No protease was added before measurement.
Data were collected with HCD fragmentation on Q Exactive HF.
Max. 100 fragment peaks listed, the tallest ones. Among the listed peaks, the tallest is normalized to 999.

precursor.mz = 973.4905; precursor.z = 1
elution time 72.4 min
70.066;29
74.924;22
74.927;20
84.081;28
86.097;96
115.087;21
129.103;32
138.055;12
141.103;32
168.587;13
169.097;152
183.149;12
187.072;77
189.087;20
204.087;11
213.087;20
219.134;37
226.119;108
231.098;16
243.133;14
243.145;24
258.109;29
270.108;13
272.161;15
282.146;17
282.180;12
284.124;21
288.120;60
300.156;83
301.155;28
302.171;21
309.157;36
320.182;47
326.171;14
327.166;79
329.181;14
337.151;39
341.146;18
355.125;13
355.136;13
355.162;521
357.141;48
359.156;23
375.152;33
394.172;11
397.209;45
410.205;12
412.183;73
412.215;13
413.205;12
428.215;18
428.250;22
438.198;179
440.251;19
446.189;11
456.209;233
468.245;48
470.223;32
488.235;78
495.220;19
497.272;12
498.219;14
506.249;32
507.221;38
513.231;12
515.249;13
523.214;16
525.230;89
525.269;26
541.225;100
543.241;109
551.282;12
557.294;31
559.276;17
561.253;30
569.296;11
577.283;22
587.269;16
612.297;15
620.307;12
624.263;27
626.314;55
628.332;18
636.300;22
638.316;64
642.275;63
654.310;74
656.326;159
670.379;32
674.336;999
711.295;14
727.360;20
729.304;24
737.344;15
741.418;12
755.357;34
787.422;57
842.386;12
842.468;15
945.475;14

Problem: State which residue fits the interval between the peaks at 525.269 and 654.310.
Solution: For a gap of 129.041, the match is glutamate (E), with residue mass 129.043.

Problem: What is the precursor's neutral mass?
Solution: 972.483 Da, i.e. (m/z − 1.00728) × 1.

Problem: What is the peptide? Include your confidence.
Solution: GEIPAGETSL (very strong, 99%)

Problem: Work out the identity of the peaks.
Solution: y7 = 674.336, internal-PAGE = 355.162, internal-PAGET = 456.209, y7-H2O = 656.326, internal-PAGETS = 543.241, internal-PAG = 226.119, L/I immonium = 86.097, b3 = 300.156, y5-H2O = 488.235, b2 = 187.072, b7 = 654.310, internal-GET = 288.120, y8 = 787.422, a7 = 626.314, b5 = 468.245, y3 = 320.182, b4 = 397.209, y2 = 219.134, b8 = 755.357, internal-GETS = 375.152, y5 = 506.249, P immonium = 70.066, internal-AGE = 258.109, b6 = 525.269, internal-AGET = 359.156, y6 = 577.283, b7-H2O = 636.300, y3-H2O = 302.171, a8 = 727.360, a5 = 440.251, y6-H2O = 559.276, b8-H2O = 737.344, a3 = 272.161, internal-GET-H2O = 270.108, internal-IPA = 282.180, b9 = 842.386, a6 = 497.272

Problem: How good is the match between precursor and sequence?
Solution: Referenced to the computed m/z of 973.4837, the error is +7.0 ppm.

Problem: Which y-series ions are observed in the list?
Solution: y2, y3, y5, y6, y7 and y8.

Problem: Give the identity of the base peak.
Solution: The signal at m/z 674.336 corresponds to y7, namely the last 7 residues (PAGETSL), charge 1+.

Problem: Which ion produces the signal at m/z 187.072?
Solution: The ion b2 accounts for m/z 187.072: the first 2 residues (GE), charge 1+.